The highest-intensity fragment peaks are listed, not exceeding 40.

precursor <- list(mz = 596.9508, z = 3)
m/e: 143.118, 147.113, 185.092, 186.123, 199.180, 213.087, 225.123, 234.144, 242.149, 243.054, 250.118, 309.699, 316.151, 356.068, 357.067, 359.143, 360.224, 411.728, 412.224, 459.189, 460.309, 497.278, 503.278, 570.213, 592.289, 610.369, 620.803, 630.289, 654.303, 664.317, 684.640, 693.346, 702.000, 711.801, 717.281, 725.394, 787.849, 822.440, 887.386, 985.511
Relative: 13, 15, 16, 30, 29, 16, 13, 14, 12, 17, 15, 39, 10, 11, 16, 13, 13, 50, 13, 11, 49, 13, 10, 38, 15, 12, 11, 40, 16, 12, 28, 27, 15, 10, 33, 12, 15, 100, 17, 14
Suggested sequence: IQN[Deamidated]SSGTDYPDIHAAAK
Conf.: probable
Modifications: deamidation on N3; Error: -1.1 ppm; Explained intensity: 34%; Bond coverage: 8 of 16; From protein: Kinetochore-associated protein 1 (KNTC1, P50748); Organism: Homo sapiens
Matched peaks: {"y1": 147.113, "y4": 360.224, "y5": 497.278, "y6": 610.369, "y7": 725.394, "y8": 822.440, "y8^2+": 411.728, "y9": 985.511, "b2": 242.149, "y11-18^2+": 592.289, "y12-18^2+": 620.803, "y13-18^2+": 664.317, "b2-17": 225.123}

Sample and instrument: The sample was obtained from Homo sapiens. The sample: strain: U2OS; material: whole cell lysate; method: SILAC (light vs heavy arginine), Q Exactive Top10 DDA. Proteolytic enzyme: trypsin. Fragmentation was done with HCD.